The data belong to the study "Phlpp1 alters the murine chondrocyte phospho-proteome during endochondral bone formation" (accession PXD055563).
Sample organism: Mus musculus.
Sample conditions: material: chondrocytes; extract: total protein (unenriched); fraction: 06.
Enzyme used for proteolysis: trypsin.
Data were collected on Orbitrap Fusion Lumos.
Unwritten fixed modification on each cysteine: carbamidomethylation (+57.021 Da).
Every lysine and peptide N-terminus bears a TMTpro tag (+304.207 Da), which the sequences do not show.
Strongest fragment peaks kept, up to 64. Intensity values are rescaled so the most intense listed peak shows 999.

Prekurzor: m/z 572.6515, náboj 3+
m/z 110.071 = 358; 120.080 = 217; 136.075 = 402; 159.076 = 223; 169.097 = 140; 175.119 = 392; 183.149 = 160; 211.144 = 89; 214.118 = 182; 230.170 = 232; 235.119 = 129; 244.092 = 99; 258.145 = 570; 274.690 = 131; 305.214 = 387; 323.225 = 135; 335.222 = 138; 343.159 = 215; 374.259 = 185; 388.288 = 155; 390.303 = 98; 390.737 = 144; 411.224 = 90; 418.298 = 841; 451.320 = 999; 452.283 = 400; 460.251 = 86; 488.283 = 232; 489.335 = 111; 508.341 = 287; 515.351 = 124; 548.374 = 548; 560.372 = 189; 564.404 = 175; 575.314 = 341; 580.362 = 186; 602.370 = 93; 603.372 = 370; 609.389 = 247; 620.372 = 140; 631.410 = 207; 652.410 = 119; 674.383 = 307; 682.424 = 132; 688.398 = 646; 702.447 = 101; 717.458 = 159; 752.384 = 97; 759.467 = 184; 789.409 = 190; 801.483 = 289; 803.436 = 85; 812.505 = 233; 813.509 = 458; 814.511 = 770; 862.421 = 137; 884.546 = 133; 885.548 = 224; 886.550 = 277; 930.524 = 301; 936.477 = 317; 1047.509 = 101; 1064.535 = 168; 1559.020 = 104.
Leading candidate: LPHQFDTLVGER (prob. 99%)
Mods: only the fixed ones
Molecular formula: C71[13C]7H123N19[15N]2O22
Explained intensity: 24%
Measured neutral mass: 1714.933 Da
Fragment annotation: 418.30 [b1]; 175.12 [y1]; 305.21 [tag ion]; 110.07 [immonium H]; 936.48 [y8]; 674.38 [y6]; 120.08 [immonium F]; 789.41 [y7]; 1064.54 [y9]; 390.74 [b4 2+]; 515.35 [b2]; 652.41 [b3]; 1047.51 [y9-NH3]; 390.30 [a1]; 460.25 [y4]